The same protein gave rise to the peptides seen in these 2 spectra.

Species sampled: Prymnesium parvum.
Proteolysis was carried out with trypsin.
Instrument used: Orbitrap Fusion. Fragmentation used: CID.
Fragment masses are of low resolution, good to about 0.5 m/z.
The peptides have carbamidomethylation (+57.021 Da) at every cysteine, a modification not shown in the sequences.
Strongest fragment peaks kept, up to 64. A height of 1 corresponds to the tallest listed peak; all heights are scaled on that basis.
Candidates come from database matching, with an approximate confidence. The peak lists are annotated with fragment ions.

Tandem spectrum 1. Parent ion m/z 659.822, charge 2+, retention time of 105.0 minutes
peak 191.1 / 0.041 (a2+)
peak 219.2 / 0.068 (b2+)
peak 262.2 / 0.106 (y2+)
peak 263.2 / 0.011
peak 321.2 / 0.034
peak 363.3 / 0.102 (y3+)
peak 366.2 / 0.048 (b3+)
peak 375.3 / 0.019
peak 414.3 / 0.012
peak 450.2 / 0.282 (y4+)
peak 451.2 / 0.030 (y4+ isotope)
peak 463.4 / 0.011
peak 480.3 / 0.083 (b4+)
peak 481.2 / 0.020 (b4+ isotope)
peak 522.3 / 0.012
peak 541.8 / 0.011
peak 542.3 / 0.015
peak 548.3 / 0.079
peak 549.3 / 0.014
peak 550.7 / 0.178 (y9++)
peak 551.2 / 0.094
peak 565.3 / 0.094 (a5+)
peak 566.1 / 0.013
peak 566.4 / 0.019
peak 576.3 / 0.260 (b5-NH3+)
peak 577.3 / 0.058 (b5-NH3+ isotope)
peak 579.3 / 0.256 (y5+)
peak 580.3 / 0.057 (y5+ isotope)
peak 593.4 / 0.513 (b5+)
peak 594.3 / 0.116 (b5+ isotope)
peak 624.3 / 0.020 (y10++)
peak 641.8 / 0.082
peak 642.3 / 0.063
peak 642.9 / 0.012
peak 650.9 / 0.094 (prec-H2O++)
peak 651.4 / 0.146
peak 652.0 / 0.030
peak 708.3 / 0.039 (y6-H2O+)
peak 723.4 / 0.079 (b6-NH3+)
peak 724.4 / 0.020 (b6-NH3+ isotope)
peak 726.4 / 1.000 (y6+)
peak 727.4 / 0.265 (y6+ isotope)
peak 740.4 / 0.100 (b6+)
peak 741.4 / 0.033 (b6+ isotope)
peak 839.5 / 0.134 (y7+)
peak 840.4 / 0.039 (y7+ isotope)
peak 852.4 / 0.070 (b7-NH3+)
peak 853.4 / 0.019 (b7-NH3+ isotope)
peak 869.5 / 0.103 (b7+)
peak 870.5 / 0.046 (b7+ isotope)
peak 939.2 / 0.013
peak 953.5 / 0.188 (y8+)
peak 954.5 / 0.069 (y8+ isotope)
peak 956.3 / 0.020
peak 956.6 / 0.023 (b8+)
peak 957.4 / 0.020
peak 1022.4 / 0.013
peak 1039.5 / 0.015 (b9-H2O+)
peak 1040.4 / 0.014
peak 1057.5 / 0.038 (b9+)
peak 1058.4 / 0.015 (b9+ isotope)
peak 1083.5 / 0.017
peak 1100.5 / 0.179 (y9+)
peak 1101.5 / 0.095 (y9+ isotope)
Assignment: AFFNIFESTSR - 99%

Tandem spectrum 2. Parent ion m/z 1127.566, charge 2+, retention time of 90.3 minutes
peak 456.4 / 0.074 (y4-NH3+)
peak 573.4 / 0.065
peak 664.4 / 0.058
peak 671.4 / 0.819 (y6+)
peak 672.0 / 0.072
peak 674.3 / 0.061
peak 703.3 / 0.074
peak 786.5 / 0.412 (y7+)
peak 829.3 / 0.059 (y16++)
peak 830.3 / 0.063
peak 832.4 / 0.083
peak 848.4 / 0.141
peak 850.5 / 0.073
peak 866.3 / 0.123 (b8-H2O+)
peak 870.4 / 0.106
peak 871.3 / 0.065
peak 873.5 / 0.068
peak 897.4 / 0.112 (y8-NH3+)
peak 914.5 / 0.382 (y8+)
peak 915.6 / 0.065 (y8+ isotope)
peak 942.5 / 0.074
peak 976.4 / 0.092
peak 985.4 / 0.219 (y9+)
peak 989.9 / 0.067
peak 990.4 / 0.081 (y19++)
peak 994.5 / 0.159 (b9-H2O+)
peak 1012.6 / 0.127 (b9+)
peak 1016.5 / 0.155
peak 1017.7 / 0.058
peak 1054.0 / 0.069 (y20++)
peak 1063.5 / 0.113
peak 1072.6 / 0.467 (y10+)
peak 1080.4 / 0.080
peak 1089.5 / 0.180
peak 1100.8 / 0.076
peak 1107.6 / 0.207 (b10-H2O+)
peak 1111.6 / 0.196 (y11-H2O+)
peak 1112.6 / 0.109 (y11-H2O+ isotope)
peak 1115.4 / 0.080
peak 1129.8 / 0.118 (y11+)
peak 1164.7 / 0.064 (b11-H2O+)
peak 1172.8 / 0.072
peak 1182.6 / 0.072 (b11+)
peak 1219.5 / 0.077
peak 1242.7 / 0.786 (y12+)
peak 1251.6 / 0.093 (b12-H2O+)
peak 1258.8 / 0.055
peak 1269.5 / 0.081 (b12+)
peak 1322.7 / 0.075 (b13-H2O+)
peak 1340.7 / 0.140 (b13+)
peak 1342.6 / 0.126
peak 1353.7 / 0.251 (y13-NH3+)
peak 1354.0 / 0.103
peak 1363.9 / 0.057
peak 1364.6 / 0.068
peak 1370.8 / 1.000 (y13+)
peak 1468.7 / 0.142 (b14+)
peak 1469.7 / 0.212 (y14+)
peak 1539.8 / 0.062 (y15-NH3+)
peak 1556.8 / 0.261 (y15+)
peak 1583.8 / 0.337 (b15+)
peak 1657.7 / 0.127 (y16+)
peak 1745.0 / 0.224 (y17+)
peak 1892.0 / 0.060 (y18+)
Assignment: FQSFSTSVQIGSAQDPTNVIK - 99%

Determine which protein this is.
VCBS repeat-containing protein (AB1Y20_021665, A0AB34JKC1).